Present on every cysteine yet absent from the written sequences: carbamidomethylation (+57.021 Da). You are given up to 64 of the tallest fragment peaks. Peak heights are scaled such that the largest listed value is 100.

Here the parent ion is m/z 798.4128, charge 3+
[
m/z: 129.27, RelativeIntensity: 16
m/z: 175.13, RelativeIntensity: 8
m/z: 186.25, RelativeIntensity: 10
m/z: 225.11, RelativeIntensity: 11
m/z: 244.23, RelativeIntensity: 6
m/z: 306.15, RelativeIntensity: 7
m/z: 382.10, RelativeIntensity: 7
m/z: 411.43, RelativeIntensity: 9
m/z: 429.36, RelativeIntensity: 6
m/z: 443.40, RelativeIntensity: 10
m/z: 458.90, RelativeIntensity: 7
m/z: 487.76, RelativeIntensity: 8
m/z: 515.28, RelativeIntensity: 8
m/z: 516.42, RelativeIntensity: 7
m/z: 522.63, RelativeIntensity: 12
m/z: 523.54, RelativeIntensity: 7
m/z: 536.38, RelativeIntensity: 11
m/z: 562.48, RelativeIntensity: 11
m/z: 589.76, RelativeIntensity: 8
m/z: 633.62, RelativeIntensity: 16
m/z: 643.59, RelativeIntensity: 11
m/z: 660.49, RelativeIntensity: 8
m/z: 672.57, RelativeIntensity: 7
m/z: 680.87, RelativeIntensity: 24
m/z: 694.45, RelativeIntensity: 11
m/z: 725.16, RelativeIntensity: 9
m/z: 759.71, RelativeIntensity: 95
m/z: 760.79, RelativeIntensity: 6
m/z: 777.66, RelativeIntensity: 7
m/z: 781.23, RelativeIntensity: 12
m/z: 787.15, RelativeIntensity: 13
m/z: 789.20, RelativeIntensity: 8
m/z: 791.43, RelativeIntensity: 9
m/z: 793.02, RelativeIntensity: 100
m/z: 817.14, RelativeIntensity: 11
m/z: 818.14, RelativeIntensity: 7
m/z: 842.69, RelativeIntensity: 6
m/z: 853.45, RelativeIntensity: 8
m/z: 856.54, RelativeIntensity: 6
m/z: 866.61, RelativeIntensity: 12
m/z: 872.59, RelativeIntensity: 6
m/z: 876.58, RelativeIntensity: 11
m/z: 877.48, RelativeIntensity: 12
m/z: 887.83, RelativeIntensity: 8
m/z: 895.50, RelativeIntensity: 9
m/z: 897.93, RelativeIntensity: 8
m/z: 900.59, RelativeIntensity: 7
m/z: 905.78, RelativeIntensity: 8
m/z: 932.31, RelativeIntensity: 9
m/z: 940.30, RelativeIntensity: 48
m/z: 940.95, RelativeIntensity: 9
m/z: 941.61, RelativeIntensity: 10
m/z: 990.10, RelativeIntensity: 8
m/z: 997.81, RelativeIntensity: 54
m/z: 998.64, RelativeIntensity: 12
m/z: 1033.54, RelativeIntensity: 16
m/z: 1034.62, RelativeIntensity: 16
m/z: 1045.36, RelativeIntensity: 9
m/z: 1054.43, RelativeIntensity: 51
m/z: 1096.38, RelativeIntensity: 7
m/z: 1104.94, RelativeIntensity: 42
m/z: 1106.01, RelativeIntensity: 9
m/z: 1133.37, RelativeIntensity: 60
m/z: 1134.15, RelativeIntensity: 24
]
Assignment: KGTLDFVDNRVDNQTGTMLLR
How sure: 99%
Mods: none
Elemental formula: C101H169N31O34S
Intensity explained: 46%
Order not shown by the fragments: N9-D12, N13-Q14, T15-G16, T17-L20
Peak labels: y13(2+) 759.71; y20(2+) 1133.37; y17(2+) 997.81; y18(2+) 1054.43; y16(2+) 940.30; y19(2+) 1104.94; b12(2+) 680.87; y5 633.62; y9 1033.54; y15(2+) 866.61; b8 876.58; y14(2+) 817.14; b2 186.25; y7 791.43; y1 175.13

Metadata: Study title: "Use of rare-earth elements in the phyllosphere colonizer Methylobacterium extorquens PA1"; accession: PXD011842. Organism: Methylorubrum extorquens PA1. The peptides result from digestion with trypsin. Run on Orbitrap Fusion, fragmented with HCD. MS2 resolution: low (0.5 m/z tolerance).